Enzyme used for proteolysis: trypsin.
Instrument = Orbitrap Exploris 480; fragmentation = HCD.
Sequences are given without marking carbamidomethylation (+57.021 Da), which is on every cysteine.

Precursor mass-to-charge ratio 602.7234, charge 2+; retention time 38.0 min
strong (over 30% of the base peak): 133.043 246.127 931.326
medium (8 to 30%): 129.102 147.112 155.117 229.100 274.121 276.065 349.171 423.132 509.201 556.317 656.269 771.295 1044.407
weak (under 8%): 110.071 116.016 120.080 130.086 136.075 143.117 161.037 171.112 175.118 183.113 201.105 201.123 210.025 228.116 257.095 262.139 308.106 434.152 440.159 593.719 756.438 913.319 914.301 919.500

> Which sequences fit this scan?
{"CLCDFCSDK": 0.99}

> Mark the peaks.
246.127 → a2
931.326 → y7
133.043 → a1
771.295 → y6
656.269 → y5
274.121 → b2
509.201 → y4
349.171 → y3
423.132 → int. CDF
1044.407 → y8
129.102 → y1-H2O
147.112 → y1
276.065 → int. CD
914.301 → y7-NH3
262.139 → y2
120.080 → immonium F
130.086 → y1-NH3
434.152 → b3
593.719 → parent-H2O²⁺
913.319 → y7-H2O
308.106 → int. FC

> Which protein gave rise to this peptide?
Uncharacterized protein (HID58_016500, A0ABQ8DPV7, Brassica napus), residues 1418 to 1426 (shared; other genes: 2).

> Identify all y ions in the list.
y1, y2, y3, y4, y5, y6, y7 and y8.

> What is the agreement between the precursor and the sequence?
Calc. m/z 602.7252, error -3.0 ppm.

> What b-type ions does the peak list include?
b2 and b3.